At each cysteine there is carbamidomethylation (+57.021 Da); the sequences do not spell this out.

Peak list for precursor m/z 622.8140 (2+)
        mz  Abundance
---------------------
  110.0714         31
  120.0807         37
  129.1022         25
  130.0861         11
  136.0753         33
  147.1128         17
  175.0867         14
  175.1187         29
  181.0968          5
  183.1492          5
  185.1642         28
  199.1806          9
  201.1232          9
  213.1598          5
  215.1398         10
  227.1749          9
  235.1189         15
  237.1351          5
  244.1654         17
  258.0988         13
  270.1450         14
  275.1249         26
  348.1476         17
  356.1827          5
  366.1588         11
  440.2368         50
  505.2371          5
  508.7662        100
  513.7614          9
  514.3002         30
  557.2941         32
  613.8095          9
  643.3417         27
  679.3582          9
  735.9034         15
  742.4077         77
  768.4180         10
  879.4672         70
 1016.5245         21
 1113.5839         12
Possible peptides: {"MPHHVEPLER": "99%"}
Chemical formula: C54H85N17O15S
Explained intensity: 64%
Precursor neutral mass: 1243.613 Da
Order not fixed by the main ion series: P7-E9
Marked peaks: 508.7662 y8²⁺, 742.4077 y6, 879.4672 y7, 440.2368 y7²⁺, 557.2941 y9²⁺, 110.0714 imm(H), 514.3002 y4, 175.1187 y1, 643.3417 y5, 275.1249 internal HH, 1016.5245 y8, 348.1476 b3-H2O, 235.1189 internal PH, 1113.5839 y9, 366.1588 b3, 613.8095 prec-H2O²⁺, 237.1351 internal HV

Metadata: The biological source of the sample is Homo sapiens. Spectra were acquired by HCD fragmentation.